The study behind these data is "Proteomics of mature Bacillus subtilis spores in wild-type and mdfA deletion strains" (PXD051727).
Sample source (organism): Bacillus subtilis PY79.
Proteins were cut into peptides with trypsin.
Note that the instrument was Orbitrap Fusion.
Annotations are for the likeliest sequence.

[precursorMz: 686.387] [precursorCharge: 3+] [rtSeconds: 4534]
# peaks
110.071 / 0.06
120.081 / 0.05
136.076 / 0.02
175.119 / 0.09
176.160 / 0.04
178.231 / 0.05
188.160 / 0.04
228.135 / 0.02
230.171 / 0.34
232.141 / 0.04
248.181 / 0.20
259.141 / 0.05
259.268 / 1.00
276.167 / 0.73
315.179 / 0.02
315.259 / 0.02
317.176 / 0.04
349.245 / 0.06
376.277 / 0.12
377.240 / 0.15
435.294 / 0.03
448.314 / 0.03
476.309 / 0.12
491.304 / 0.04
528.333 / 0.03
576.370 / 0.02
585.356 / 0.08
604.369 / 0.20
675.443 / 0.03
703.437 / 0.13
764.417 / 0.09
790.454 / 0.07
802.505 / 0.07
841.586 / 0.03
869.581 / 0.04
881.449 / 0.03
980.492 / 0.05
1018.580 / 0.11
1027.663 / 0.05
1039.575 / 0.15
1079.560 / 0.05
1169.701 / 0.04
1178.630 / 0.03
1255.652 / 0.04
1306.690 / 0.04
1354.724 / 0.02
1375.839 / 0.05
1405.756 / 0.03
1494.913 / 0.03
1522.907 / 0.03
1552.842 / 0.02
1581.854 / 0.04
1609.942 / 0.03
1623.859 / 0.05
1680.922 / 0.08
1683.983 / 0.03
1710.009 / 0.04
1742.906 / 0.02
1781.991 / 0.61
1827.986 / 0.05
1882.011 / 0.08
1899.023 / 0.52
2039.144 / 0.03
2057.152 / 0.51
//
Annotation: y2+ 276.167, b12+ 1781.991, prec+ 2057.152, tag ion 230.171, b3+ 604.369, b1+ 377.240, y7+ 1039.575, b4+ 703.437, b2+ 476.309, b7+ 1018.580, y1+ 175.119, y13+ 1680.922, b5+ 802.505, a1+ 349.245, immonium F 120.081, y2-NH3+ 259.141, b8+ 1375.839, y9+ 1255.652, y12+ 1581.854, a9+ 1494.913, b9+ 1522.907, a4+ 675.443, a2+ 448.314, b10+ 1609.942, a3+ 576.370, VQ internal 228.135, y10+ 1354.724
Top hit: [+229.1629]-FVQVVTDK[+229.1629]FSGDTR [almost certain]
Chemical formula: C87[13C]8H151N21[15N]2O27
Theoretical neutral mass: 2056.1359 Da
Share of listed intensity explained: 54%
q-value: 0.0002
Precursor neutral mass: 2056.139 Da